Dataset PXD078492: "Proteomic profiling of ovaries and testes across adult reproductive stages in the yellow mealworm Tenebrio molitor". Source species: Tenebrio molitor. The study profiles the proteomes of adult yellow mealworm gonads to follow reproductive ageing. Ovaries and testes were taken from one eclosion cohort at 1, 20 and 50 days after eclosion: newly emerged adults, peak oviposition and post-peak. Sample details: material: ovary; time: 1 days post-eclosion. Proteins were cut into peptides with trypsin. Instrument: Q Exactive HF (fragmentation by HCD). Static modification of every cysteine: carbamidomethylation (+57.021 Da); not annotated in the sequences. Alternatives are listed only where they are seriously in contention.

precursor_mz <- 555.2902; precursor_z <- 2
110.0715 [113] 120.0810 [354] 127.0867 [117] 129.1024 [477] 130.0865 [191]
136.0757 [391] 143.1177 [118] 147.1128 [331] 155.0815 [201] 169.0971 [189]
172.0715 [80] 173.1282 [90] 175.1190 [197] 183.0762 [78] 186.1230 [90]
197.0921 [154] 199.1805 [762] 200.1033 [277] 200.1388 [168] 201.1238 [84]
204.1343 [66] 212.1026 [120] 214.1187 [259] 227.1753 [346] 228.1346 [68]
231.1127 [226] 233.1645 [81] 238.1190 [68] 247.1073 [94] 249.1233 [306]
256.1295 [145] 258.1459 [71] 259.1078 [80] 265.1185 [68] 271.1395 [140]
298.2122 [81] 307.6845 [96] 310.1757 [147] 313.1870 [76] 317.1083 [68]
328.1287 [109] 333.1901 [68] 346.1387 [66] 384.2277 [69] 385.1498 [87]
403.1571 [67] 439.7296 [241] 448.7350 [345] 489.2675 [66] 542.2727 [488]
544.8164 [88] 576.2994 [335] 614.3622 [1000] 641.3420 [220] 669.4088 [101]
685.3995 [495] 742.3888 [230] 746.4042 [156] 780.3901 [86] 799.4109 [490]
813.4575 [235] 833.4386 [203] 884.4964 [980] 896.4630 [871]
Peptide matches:
  VNPGTVGFYR (confidence 0.99)
Mods: none
Monoisotopic mass: 1108.5665 Da
Cleavages seen: 6 of 9
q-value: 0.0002
Taxon: Tenebrio molitor
Neutral mass: 1108.566 Da
Matched peaks: 120.0810 = imm F | 136.0757 = imm Y | 175.1190 = y1 | 186.1230 = a2 | 197.0921 = b2-NH3 | 214.1187 = b2 | 238.1190 = internal PGT-H2O | 256.1295 = internal PGT | 258.1459 = internal GTV | 439.7296 = y8-H2O^2 | 448.7350 = y8^2 | 542.2727 = y4 | 641.3420 = y5 | 742.3888 = y6 | 799.4109 = y7 | 896.4630 = y8